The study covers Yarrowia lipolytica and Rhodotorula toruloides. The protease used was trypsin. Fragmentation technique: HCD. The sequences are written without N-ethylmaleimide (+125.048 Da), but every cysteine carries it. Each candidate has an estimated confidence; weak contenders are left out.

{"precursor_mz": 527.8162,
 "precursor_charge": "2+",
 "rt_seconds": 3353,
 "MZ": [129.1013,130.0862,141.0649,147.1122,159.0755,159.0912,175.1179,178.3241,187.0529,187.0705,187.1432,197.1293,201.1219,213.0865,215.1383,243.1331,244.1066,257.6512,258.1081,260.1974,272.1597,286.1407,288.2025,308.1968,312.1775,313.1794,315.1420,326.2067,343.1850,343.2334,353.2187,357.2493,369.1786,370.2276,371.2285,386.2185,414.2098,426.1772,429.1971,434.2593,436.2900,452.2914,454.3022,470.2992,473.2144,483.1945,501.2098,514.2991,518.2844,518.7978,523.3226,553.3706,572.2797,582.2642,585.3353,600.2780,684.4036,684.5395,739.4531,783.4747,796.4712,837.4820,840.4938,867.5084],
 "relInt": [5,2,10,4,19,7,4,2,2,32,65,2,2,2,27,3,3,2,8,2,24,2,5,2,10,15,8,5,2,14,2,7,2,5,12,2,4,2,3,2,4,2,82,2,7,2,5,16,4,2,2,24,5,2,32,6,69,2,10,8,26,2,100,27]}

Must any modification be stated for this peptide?
Nope.

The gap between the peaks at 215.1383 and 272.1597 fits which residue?
Difference 57.0214, in line with glycine (G) (residue mass 57.0215).

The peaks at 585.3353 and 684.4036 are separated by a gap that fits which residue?
The match is valine (V): gap 99.0683, residue mass 99.0684.

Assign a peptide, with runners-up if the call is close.
1) TLGVVAPELR - 99%

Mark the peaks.
175.1179 y1 | 187.1432 a2 | 197.1293 b2-H2O | 215.1383 b2 | 243.1331 int(EL) | 272.1597 b3 | 288.2025 y2 | 343.2334 a4 | 353.2187 b4-H2O | 371.2285 b4 | 452.2914 b5-H2O | 470.2992 b5 | 514.2991 y4 | 523.3226 b6-H2O | 585.3353 y5 | 684.4036 y6 | 783.4747 y7 | 840.4938 y8
Another precursor seems to contribute: GEAGWVPPLK, 2+, precursor 527.29. Ions: 147.1122 y1 | 187.0705 b2 | 258.1081 b3 | 260.1974 y2 | 357.2493 y3 | 454.3022 y4 | 501.2098 b5 | 553.3706 y5 | 600.2780 b6 | 739.4531 y6 | 796.4712 y7 | 867.5084 y8